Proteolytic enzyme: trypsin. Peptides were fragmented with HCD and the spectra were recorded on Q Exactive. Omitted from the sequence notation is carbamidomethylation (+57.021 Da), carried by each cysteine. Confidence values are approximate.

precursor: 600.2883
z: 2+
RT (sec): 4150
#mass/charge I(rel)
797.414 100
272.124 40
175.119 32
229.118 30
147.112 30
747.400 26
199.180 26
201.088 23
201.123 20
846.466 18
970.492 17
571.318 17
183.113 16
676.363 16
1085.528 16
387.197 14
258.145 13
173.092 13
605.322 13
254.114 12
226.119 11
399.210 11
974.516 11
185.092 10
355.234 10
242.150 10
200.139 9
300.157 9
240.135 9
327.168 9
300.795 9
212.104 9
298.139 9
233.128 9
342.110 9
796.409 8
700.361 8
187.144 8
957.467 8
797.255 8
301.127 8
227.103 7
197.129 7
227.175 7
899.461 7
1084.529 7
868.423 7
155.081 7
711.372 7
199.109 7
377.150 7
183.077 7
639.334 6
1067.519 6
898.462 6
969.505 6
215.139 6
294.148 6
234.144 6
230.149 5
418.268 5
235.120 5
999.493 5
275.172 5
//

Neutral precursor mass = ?
1198.562 Da, which is the difference m/z − 1.00728 multiplied by 2.

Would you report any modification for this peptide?
The answer is no.

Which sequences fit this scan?
EAAMPEAIPDR
Posterior probability: 0.99

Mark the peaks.
175.119 [y1 +R] | 387.197 [y3 +PD] | 571.318 [y5 +AI] | 700.361 [y6 +E] | 797.414 [y7 +P] | 399.210 [y7(2+)] | 999.493 [y9 +AM] | 201.088 [b2 +EA] | 272.124 [b3 +A] | 183.077 [b2-H2O] | 254.114 [b3-H2O] | 173.092 [a2] | 298.139 [int(PEA)]

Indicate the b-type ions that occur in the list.
b2 and b3.

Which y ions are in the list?
y1, y3, y5, y6, y7 and y9.

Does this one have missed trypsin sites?
There are none.